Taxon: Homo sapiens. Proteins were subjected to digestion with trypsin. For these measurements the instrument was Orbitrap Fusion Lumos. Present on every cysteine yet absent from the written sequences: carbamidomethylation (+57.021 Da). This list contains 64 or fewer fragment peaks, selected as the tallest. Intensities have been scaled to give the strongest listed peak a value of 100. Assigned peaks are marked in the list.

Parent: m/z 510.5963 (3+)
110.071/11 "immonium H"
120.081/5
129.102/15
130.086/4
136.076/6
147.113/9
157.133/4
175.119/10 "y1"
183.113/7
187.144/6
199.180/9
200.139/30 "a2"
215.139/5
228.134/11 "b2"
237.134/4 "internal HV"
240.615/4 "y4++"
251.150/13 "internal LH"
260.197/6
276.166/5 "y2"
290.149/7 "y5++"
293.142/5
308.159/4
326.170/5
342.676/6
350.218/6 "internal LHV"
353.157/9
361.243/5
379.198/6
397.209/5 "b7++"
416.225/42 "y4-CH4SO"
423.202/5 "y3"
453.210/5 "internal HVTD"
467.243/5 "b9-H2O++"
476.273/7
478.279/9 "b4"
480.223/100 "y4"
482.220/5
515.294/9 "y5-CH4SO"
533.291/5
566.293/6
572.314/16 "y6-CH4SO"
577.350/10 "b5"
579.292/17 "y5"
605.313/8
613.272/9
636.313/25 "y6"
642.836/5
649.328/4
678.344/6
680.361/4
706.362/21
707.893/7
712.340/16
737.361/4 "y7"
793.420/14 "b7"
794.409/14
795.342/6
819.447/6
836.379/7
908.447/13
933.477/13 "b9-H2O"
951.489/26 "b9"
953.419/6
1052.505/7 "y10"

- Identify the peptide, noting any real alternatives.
  1. NLLHVTDTGVGM(ox)TR	confident, 99%